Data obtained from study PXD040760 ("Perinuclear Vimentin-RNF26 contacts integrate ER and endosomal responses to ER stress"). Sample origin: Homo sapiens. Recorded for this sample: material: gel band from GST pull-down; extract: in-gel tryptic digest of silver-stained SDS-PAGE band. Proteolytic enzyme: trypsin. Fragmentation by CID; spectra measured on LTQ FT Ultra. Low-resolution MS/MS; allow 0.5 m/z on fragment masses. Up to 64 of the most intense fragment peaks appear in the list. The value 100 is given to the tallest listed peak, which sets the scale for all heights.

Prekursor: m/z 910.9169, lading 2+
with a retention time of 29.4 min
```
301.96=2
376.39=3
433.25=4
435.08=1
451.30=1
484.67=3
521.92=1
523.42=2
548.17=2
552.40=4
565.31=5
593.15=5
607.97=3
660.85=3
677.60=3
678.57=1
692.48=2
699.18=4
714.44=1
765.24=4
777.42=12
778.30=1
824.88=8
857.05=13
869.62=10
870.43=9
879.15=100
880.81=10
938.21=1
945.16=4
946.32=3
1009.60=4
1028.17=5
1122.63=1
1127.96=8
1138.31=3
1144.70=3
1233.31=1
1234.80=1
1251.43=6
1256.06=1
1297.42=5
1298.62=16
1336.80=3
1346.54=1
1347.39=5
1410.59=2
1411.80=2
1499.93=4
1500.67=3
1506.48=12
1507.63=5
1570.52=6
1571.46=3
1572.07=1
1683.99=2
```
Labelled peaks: y4 at 548.17, y5 at 677.60, y8 at 1009.60, y10 at 1297.42, y11 at 1410.59, y12 at 1570.52, b9 at 1144.70, y5 M+1 at 678.57, y12 M+1 at 1571.46
Top candidate: HLC(+57.02)LC(+57.02)QAC(+57.02)TEILM(+15.99)R
Assignment confidence: 0.90
Elemental formula: C73H125N23O23S4; Calculated mass: 1819.8202 Da; Explained intensity: 9%; Neutral mass: 1819.819 Da; Order not shown by the fragments: H1-L2, C5-Q6, A7-T9, I11-R14